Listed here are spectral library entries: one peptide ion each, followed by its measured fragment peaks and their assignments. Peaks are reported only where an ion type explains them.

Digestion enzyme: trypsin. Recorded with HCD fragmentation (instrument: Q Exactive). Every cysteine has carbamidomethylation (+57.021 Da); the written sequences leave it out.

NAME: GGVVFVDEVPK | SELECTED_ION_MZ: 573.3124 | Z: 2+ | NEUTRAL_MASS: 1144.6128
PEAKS
120.081 (100) (imm F)
244.165 (60) (y2)
214.118 (33) (b3)
129.102 (32) (y1-H2O)
147.112 (20) (y1)
219.149 (16) (VF-CO internal)
130.086 (13) (y1-NH3)
686.371 (13) (y6)
833.440 (13) (y7)
226.155 (12) (y2-H2O)
587.305 (12) (y5)
344.145 (11) (VDE internal)
343.234 (11) (y3)
186.123 (10) (a3)
247.144 (9) (VF internal)
197.128 (9) (VP internal)
245.076 (8) (DE internal)
102.055 (8) (imm E)
169.133 (7) (VP-CO internal)
//
Confidence in the match: 0.99

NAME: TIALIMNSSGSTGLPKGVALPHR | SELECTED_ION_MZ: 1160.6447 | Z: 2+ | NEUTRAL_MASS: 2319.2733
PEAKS
286.175 (100) (b3)
974.587 (66) (y9)
409.230 (62) (y3)
399.259 (59) (b4)
215.139 (50) (b2)
187.144 (37) (a2)
175.119 (35) (y1)
371.264 (20) (a4)
749.440 (19) (y7)
381.249 (18) (b4-H2O)
593.348 (16) (y5)
522.309 (15) (y4)
1476.818 (14) (y15)
298.212 (14) (IAL internal)
494.336 (13) (b5-H2O)
1389.803 (13) (y14)
//
Confidence in the match: 0.99

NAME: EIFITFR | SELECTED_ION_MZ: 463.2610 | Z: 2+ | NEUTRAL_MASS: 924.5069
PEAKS
120.081 (100) (imm F)
215.138 (42) (a2)
423.233 (32) (y3)
683.384 (29) (y5)
175.118 (26) (y1)
536.317 (19) (y4)
233.164 (17) (IF-CO internal)
322.186 (7) (y2)
102.055 (7) (a1)
158.092 (7) (y1-NH3)
221.127 (6) (TF-CO internal)
305.159 (6) (y2-NH3)
243.133 (6) (b2)
261.158 (5) (IF internal)
249.122 (5) (TF internal)
406.206 (4) (y3-NH3)
//
Confidence in the match: 0.99

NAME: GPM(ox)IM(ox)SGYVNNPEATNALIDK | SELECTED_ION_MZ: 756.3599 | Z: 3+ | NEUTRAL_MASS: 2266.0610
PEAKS
136.075 (100) (imm Y)
129.102 (72) (y1-H2O)
1071.564 (42) (y10)
845.471 (37) (y8)
147.113 (35) (y1)
227.102 (34) (PE internal)
262.140 (30) (y2)
130.086 (28) (y1-NH3)
199.107 (23) (PE-CO internal)
375.222 (22) (y3)
302.116 (18) (b3)
102.055 (18) (imm E)
358.174 (17) (ATNA internal)
974.508 (16) (y9)
287.134 (16) (ATN internal)
774.432 (15) (y7)
869.346 (15) (b8)
216.098 (15) (TN internal)
298.141 (14) (PEA internal)
673.389 (14) (y6)
127.087 (13) (a2)
155.082 (11) (b2)
584.264 (11) (PEATNA internal)
488.307 (11) (y4)
706.286 (10) (b7)
559.344 (10) (y5)
//
Confidence in the match: 0.99